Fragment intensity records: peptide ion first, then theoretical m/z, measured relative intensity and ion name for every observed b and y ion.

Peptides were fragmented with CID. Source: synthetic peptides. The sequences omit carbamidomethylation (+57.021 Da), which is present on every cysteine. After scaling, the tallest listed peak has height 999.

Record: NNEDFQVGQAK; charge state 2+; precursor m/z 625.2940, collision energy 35
218.150 130 y2
229.093 200 b2
346.208 90 y3
358.136 220 b3
403.230 999 y4
473.163 160 b4
502.298 559 y5
511.251 20 y9++
568.273 140 y10++
630.357 150 y6
748.290 150 b6
777.425 390 y7
847.358 280 b7
892.452 709 y8
904.380 30 b8
1021.495 440 y9
1032.438 110 b9
1103.475 60 b10

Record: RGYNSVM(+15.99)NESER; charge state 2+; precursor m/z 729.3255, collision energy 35
304.162 87 y2
391.194 999 y3
491.236 174 b4
520.236 87 y4
534.232 174 b9++
578.268 130 b5
634.279 217 y5
651.275 87 y11++
677.337 391 b6
824.372 261 b7
880.383 87 y7
938.415 130 b8
967.415 130 y8
1067.458 782 b9
1154.490 130 b10
1283.532 521 b11
1301.543 261 y11

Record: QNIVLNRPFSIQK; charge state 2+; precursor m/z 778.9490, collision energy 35
243.109 13 b2
275.171 26 y2
356.193 52 b3
388.255 26 y3
438.259 52 y7++
455.261 91 b4
468.275 52 b8++
475.287 65 y4
551.822 52 y9++
568.345 39 b5
585.325 39 b10++
601.356 52 y10++
622.356 65 y5
641.867 39 b11++
657.898 26 y11++
682.388 39 b6
705.896 143 b12++
714.920 999 y12++
719.409 117 y6
838.489 39 b7
875.510 26 y7
935.542 26 b8
989.553 65 y8
1082.611 52 b9
1102.637 104 y9
1169.643 13 b10
1201.705 52 y10
1282.727 65 b11
1314.789 26 y11
1410.785 26 b12

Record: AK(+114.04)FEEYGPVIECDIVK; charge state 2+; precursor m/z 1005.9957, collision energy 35
314.182 40 b2
359.265 20 y3
461.251 70 b3
474.292 30 y4
536.789 10 y9++
590.293 60 b4
634.323 110 y5
719.336 110 b5
763.365 340 y6
826.867 20 b13++
849.408 10 y14++
876.450 210 y7
882.399 390 b6
883.409 100 b14++
932.943 20 b15++
939.421 200 b7
970.477 40 y15++
975.518 30 y8
1072.571 440 y9
1129.592 999 y10
1135.542 140 b9
1248.626 260 b10
1292.656 500 y11
1377.668 90 b11
1421.698 220 y12
1537.699 20 b12
1550.741 180 y13
1652.726 30 b13
1697.809 320 y14
1765.810 50 b14
1864.879 40 b15

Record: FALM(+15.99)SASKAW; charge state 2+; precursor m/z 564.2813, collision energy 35
205.097 230 y1
219.113 90 b2
276.134 80 y2
332.197 80 b3
398.687 40 y7++
404.229 70 y3
426.718 100 b8++
455.229 310 y8++
462.236 160 b9++
479.232 170 b4
490.747 20 y9++
491.261 220 y4
637.301 80 b6
649.330 270 y6
724.333 60 b7
796.366 250 y7
852.428 150 b8
909.450 100 y8
923.466 999 b9
980.487 30 y9